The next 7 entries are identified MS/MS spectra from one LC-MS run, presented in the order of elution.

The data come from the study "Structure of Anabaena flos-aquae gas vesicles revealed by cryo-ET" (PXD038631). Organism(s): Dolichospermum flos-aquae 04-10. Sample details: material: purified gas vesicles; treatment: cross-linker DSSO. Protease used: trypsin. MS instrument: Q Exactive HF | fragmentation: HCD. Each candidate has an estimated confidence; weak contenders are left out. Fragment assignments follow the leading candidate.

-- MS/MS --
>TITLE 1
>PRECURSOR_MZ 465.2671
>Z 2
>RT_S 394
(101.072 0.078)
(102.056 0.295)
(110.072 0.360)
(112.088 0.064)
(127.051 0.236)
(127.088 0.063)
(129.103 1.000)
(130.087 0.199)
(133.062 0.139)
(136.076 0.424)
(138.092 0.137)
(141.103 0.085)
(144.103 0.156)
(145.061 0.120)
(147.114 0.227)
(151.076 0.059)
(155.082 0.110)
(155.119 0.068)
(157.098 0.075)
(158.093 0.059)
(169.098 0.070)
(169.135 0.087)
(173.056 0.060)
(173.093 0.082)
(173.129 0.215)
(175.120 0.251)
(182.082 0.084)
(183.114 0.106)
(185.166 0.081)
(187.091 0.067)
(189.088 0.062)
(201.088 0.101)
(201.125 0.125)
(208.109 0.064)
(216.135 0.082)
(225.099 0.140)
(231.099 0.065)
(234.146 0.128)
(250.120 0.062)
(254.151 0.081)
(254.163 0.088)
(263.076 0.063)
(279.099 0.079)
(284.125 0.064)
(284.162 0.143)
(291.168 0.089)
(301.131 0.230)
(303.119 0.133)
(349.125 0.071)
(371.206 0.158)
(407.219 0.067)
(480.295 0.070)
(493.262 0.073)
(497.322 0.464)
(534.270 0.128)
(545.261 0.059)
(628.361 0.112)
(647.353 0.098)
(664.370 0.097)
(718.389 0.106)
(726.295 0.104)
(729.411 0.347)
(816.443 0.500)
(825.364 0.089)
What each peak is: R-NH3 immonium at 112.088; y1-H2O at 129.103; y1-NH3 at 130.087; y1 at 147.114; a2 at 173.129; b2-H2O at 183.114; b2 at 201.125; b3-H2O at 284.162; y4-NH3 at 480.295; y4 at 497.322; y5 at 628.361; y6 at 729.411; y7 at 816.443
Call: ISTMPRPK (confidence 99%)
Error: +3.5 ppm
Share of listed intensity explained: 38%
Cleavages seen: 5 of 7
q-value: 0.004
From protein: Gas vesicle protein (FJR39_01450, A0ACC7S181)
Species: Dolichospermum flos-aquae
Order taken from the database: P5-P7

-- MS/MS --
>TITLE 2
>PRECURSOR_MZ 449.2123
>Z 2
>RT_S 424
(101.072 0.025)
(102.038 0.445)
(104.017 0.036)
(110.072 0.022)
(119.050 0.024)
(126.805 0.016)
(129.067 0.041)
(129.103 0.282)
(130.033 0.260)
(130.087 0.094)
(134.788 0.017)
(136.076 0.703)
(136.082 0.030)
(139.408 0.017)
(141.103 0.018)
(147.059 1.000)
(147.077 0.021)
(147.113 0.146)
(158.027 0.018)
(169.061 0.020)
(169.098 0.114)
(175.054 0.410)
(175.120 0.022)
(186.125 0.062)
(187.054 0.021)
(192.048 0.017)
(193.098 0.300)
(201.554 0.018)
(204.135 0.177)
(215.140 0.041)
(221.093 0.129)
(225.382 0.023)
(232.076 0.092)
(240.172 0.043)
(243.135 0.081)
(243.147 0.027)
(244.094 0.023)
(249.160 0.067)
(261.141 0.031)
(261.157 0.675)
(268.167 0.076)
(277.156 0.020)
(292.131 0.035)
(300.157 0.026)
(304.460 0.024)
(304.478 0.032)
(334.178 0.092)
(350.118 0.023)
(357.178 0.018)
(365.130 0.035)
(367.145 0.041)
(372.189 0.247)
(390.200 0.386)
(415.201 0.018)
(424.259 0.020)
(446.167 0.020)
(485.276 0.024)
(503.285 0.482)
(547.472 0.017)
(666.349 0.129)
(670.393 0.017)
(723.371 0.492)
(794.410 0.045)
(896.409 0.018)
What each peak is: internal-AG-CO at 101.072; internal-AG at 129.067; y1-H2O at 129.103; y1-NH3 at 130.087; Y immonium at 136.076; a2 at 147.059; y1 at 147.113; b2 at 175.054; y2-H2O at 186.125; internal-GY-CO at 193.098; y2 at 204.135; internal-LE-CO at 215.140; internal-GY at 221.093; b3 at 232.076; internal-LE at 243.135; y3-H2O at 243.147; internal-EGG at 244.094; internal-YL-CO at 249.160; y3 at 261.157; internal-YL at 277.156; internal-AGY at 292.131; internal-LEG at 300.157; internal-GYL at 334.178; internal-LEGG at 357.178; y4-H2O at 372.189; y4 at 390.200; y5-H2O at 485.276; y5 at 503.285; y6 at 666.349; y7 at 723.371; y8 at 794.410
Call: CAGYLEGGK (confidence 90%)
From protein: Serine protease 1 (PRSS1, P00760)
Species: Bos taurus

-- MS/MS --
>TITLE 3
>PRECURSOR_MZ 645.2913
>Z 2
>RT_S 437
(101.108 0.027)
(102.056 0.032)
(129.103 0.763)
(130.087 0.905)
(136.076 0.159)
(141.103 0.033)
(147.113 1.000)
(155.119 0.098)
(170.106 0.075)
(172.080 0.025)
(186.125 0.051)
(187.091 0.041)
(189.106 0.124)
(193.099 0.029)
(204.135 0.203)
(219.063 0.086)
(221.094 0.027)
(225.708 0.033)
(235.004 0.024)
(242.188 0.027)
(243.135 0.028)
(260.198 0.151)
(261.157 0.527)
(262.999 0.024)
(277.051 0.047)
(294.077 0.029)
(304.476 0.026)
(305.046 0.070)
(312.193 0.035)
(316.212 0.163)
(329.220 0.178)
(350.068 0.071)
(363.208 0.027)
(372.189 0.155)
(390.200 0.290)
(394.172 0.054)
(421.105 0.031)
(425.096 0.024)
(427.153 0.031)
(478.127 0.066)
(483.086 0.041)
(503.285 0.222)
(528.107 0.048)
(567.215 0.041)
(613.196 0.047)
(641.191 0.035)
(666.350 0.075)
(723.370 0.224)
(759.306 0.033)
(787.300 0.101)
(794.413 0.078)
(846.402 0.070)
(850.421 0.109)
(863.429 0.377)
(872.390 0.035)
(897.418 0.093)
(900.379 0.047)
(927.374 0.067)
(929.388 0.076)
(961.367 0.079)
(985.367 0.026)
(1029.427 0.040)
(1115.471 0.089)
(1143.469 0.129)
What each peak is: K immonium at 101.108; E immonium at 102.056; y1-H2O at 129.103; y1-NH3 at 130.087; Y immonium at 136.076; y1 at 147.113; y2-H2O at 186.125; internal-GY-CO at 193.099; y2 at 204.135; internal-GY at 221.094; internal-LE at 243.135; y3 at 261.157; y4-H2O at 372.189; y4 at 390.200; y5 at 503.285; y6 at 666.350; y7 at 723.370; b7 at 787.300; y8 at 794.413; a8 at 872.390; y9 at 897.418; b8 at 900.379; b9 at 1029.427; a11 at 1115.471; b11 at 1143.469
Call: NMFCAGYLEGGK (confidence 90%)
From protein: Serine protease 1 (PRSS1, P00760)
Species: Bos taurus

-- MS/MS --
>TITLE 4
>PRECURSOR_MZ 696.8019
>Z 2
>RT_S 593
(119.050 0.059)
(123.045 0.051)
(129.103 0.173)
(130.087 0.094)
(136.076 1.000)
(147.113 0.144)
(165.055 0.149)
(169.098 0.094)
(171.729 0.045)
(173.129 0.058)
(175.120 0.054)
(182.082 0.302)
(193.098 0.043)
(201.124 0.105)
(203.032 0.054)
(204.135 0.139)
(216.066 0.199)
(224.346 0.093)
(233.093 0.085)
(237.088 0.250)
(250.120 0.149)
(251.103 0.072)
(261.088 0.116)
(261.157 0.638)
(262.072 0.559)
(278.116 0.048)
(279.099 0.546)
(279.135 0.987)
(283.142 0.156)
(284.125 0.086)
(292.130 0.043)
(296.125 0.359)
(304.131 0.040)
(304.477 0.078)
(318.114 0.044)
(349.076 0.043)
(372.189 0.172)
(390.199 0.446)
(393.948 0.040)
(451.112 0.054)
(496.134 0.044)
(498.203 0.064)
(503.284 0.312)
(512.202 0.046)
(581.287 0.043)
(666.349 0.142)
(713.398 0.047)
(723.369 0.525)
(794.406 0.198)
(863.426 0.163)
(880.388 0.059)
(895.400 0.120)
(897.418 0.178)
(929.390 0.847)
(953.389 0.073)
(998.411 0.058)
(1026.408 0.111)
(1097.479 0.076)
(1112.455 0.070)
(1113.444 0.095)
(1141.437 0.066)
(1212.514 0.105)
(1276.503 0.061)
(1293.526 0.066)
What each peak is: y1-H2O at 129.103; y1-NH3 at 130.087; Y immonium at 136.076; y1 at 147.113; y2 at 204.135; y3 at 261.157; internal-AGY at 292.130; y4-H2O at 372.189; y4 at 390.199; y5 at 503.284; y6 at 666.349; y7 at 723.369; y8 at 794.406; y9-NH3 at 880.388; y9 at 897.418
Call: SNM[+15.9949]FCAGYLEGGK (confidence 90%)
From protein: Serine protease 1 (PRSS1, P00760)
Species: Bos taurus

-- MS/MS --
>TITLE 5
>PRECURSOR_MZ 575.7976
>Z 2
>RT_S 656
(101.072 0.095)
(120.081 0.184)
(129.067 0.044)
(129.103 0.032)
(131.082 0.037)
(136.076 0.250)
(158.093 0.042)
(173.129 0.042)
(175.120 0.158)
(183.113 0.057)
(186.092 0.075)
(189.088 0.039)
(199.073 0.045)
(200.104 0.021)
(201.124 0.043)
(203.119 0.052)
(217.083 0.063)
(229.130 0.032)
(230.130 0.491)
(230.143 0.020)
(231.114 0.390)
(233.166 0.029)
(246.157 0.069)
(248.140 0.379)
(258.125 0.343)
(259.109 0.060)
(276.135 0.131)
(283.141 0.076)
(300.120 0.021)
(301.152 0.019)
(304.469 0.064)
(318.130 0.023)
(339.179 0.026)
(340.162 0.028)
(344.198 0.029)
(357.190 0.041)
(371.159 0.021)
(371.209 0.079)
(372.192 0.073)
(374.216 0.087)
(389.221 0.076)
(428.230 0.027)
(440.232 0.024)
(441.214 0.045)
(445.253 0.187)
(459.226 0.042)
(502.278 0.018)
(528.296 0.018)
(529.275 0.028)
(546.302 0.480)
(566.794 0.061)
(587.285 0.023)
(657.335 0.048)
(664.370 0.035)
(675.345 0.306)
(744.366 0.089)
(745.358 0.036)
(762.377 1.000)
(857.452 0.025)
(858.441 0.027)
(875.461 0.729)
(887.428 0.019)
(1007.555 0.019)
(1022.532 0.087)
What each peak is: a1 at 101.072; F immonium at 120.081; y1-NH3 at 158.093; internal-LS-CO at 173.129; y1 at 175.120; internal-LS-H2O at 183.113; internal-SE-CO at 189.088; internal-SE-H2O at 199.073; internal-AQ at 200.104; internal-LS at 201.124; internal-SE at 217.083; y2-NH3 at 229.130; y2 at 246.157; a2 at 248.140; b2-H2O at 258.125; b2-NH3 at 259.109; b2 at 276.135; internal-TAQ-H2O at 283.141; internal-SET-H2O at 300.120; internal-TAQ at 301.152; internal-SET at 318.130; y3-NH3 at 357.190; b3-H2O at 371.209; b3-NH3 at 372.192; y3 at 374.216; b3 at 389.221; y4-NH3 at 428.230; y4 at 445.253; b4-NH3 at 459.226; y5-H2O at 528.296; y5-NH3 at 529.275; y5 at 546.302; precursor-H2O++ at 566.794; b5-H2O at 587.285; y6-H2O at 657.335; y6 at 675.345; y7-H2O at 744.366; y7-NH3 at 745.358; y7 at 762.377; y8-H2O at 857.452; y8-NH3 at 858.441; y8 at 875.461; b8-H2O at 887.428; y9 at 1022.532
Call: QFLSETAQAR (confidence 99%)
Error: +2.4 ppm
Share of listed intensity explained: 76%
Cleavages seen: 9 of 9
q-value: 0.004
From protein: Gas vesicle protein GvpC (gvpC, A0ACC7S114)
Species: Dolichospermum flos-aquae
Order taken from the database: none

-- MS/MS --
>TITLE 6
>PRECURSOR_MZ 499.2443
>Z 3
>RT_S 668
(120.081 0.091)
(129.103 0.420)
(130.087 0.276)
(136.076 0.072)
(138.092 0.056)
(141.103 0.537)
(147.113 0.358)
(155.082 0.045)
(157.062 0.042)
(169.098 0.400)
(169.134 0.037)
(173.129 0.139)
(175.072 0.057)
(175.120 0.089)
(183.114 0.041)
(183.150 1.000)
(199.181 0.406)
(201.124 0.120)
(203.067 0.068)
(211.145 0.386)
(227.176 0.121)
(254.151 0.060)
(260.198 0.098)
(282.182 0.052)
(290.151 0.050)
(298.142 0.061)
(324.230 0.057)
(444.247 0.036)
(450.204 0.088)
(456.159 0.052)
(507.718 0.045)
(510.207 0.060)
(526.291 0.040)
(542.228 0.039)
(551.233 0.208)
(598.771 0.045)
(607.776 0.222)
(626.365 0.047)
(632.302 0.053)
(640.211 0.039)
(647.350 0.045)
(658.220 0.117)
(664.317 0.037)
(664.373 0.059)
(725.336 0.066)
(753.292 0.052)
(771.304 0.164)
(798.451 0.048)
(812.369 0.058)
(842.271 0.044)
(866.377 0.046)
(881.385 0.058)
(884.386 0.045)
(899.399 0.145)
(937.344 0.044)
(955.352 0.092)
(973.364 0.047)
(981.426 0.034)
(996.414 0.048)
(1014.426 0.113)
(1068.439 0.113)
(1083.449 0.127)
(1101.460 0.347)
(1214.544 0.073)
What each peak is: Y immonium at 136.076; a2 at 141.103; y2-H2O at 155.082; b2 at 169.098; b3 at 282.182; internal-PIL at 324.230; y9++ at 450.204; y10++ at 507.718; internal-PILSD at 526.291; y11-H2O++ at 542.228; y11++ at 551.233; y12-H2O++ at 598.771; y12++ at 607.776; y13++ at 664.317; y7 at 725.336; y8 at 812.369; y9-H2O at 881.385; y9 at 899.399; y10-H2O at 996.414; y10 at 1014.426; y11-H2O at 1083.449; y11 at 1101.460; y12 at 1214.544
Call: APILSDSSCKSAYPG (confidence 90%)
From protein: Serine protease 1 (PRSS1, P00760)
Species: Bos taurus

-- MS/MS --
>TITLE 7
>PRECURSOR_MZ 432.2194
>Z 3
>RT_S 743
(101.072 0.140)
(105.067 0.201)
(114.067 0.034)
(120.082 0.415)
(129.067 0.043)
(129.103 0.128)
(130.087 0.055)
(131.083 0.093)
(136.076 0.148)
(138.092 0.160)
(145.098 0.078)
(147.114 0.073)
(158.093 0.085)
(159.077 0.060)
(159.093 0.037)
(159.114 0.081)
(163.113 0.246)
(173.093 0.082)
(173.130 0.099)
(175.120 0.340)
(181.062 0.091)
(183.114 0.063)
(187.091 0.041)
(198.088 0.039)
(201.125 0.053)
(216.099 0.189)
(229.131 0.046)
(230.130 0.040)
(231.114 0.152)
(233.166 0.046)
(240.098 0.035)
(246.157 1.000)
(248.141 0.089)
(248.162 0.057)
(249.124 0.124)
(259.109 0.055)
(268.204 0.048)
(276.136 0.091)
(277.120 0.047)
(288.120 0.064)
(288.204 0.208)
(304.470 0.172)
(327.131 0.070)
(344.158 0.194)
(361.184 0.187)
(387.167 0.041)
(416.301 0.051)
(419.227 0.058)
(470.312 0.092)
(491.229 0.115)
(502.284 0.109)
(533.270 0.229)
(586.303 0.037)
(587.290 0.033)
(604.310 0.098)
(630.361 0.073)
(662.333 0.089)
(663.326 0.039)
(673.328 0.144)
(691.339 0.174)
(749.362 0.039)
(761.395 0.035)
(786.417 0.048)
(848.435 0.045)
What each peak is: Q immonium at 101.072; F immonium at 120.082; internal-SA-CO at 131.083; internal-AT-CO at 145.098; y1-NH3 at 158.093; internal-SA at 159.077; internal-AT at 173.093; internal-LS-CO at 173.130; y1 at 175.120; internal-LS-H2O at 183.114; b2-H2O at 198.088; internal-LS at 201.125; b2 at 216.099; y2-NH3 at 229.131; y2 at 246.157; internal-QF-CO at 248.141; internal-QF at 276.136; internal-TAD at 288.120; b3-NH3 at 327.131; b3 at 344.158; y3 at 361.184; internal-FLSA at 419.227; b4 at 491.229; y5 at 533.270; b5-H2O at 586.303; b5-NH3 at 587.290; b5 at 604.310; b6-H2O at 673.328; b6 at 691.339; y8-H2O at 786.417
Call: SQQFLSATADAR (confidence 99%)
Error: +3.9 ppm
Share of listed intensity explained: 60%
Cleavages seen: 9 of 11
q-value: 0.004
From protein: Gas vesicle protein GvpC (gvpC, A0ACC7S114)
Species: Dolichospermum flos-aquae
Order taken from the database: S1-Q2, T8-A9